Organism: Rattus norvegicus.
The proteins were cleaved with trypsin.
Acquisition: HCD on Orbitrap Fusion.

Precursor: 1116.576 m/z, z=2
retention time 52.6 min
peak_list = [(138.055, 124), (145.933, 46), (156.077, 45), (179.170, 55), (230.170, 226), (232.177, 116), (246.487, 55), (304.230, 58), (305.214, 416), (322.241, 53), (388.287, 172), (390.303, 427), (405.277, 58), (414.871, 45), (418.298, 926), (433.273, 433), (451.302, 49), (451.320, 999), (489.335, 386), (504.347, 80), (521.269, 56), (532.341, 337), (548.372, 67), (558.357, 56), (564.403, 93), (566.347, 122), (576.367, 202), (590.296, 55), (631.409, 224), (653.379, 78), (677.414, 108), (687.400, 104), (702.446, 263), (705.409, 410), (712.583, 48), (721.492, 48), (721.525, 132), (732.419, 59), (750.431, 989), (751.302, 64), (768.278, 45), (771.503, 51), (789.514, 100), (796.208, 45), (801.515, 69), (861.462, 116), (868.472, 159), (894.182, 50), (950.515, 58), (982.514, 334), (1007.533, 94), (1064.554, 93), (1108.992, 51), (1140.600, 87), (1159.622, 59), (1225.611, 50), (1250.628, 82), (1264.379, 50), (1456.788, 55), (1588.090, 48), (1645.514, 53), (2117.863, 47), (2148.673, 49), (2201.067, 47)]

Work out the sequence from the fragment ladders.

The precursor appears at m/z 1116.576 with charge 2+; its neutral mass is 2231.137 Da.

y series from the C-terminal end, starting value H2O + H+ (19.018):
y1 451.320: +432.302 = K(+304.21)
y2 566.347: +115.027 = D
y3 653.379: +87.032 = S
y4 750.431: +97.052 = P
y6 950.515: +200.084 = a gap that may be A + E (this step gives no order)
y7 1007.533: +57.018 = G
y8 1064.554: +57.021 = G
y9 1250.628: +186.074 = W
Delta (MH+ - last y): 981.52 = an unread stretch

In the b series, reading runs from the N-terminus and begins at a proton (1.007):
b1 418.298: +417.291 = L/I with the terminal +304.21
b2 489.335: +71.037 = A
b3 576.367: +87.032 = S
b4 705.409: +129.042 = E
b5 868.472: +163.063 = Y
b6 982.514: +114.042 = N
b8 1225.611: +243.097 = a gap that may be D + Q, or E + N, or G + W (this step gives no order)

That gives [TMTpro]-LASEYNWGG[200.084]PSDK[TMTpro]; these steps do not settle the rest. L is written for L/I.

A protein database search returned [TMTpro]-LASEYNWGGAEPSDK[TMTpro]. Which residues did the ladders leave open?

AE weighs 200.080, for the gap of 200.084.
Total: 2231.136 Da calculated, 2231.137 Da from the precursor.

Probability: 0.99
Ion assignments:
m/z 305.21: intact tag
m/z 390.30: a1+
m/z 418.30: b1+
m/z 451.32: y1+
m/z 489.34: b2+
m/z 548.37: a3+
m/z 558.36: b3-H2O+
m/z 566.35: y2+
m/z 576.37: b3+
m/z 653.38: y3+
m/z 677.41: a4+
m/z 687.40: b4-H2O+
m/z 705.41: b4+
m/z 732.42: y4-H2O+
m/z 750.43: y4+
m/z 861.46: y5-H2O+
m/z 868.47: b5+
m/z 950.52: y6+
m/z 982.51: b6+
m/z 1007.53: y7+
m/z 1064.55: y8+
m/z 1225.61: b8+
m/z 1250.63: y9+